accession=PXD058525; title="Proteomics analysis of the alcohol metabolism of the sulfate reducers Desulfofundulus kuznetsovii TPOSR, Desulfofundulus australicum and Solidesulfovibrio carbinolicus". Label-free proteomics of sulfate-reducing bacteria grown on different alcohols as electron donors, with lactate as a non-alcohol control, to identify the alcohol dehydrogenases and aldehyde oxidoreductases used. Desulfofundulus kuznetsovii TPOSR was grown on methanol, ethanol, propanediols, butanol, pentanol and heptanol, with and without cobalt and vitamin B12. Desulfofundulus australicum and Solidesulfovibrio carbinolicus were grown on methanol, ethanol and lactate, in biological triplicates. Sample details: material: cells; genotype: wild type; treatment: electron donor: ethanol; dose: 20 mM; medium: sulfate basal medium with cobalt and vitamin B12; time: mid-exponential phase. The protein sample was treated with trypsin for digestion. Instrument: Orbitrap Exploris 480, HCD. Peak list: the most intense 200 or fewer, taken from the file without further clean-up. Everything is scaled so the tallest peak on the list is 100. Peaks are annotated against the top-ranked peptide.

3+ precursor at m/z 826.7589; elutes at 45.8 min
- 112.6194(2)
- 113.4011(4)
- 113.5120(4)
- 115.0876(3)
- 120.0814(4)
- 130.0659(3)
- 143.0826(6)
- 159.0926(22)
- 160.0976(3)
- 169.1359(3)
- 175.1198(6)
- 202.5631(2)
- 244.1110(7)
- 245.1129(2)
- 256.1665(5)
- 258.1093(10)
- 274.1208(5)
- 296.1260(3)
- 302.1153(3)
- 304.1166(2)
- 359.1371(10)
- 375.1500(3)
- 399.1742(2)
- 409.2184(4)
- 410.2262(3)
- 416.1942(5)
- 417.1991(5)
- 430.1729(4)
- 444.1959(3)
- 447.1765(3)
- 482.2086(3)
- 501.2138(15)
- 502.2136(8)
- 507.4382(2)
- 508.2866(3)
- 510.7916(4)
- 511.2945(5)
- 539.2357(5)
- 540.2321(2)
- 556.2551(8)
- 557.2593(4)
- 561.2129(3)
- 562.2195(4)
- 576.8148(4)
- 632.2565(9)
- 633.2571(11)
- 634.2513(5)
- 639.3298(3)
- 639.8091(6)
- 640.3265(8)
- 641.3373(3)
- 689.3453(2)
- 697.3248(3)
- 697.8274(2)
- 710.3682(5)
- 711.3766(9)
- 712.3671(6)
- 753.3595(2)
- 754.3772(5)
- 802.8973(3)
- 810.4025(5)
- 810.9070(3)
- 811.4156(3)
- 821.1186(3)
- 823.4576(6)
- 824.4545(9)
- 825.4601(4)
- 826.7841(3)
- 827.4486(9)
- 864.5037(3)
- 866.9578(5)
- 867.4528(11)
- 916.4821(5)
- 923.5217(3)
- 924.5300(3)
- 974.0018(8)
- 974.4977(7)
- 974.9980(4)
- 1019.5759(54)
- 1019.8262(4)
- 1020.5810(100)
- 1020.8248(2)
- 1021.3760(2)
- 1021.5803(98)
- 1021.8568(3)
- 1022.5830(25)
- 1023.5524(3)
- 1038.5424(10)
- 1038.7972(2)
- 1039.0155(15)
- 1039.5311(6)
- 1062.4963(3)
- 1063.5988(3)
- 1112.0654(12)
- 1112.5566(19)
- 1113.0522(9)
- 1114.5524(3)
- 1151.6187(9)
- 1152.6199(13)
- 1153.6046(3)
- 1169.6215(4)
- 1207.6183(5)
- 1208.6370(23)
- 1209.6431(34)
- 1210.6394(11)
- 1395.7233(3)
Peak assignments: 175.1198 = y1, 639.8091 = y11++, 697.3248 = y12++, 810.4025 = y14++, 866.9578 = y15++, 916.4821 = y16++, 974.0018 = y17++, 1112.0654 = y19++, 143.0826 = b2, 256.1665 = b3, 115.0876 = a2, 120.0814 = imm F, 697.8274 = y12++ 13C, 810.9070 = y14++ 13C, 811.4156 = y14++ 13C2, 974.4977 = y17++ 13C, 974.9980 = y17++ 13C2
Call: AAIFEDVLLIDAFTPEGTDERR
Estimated confidence: highly likely
Modifications: none
Molecular formula: C110H172N28O37
Calculated mass: 2477.2438 Da
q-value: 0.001
Protein match: Phenylalanine--tRNA ligase beta subunit (pheT, A0A4V0YR52)
Observed mass: 2477.255 Da
Likely interfering peptide: AADWGMPVLAMVYAR (2+), giving 258.1093 = b3, 409.2184 = y3, 501.2138 = b5, 508.2866 = y4, 632.2565 = b6, 639.3298 = y5, 710.3682 = y6, 823.4576 = y7, 1019.5759 = y9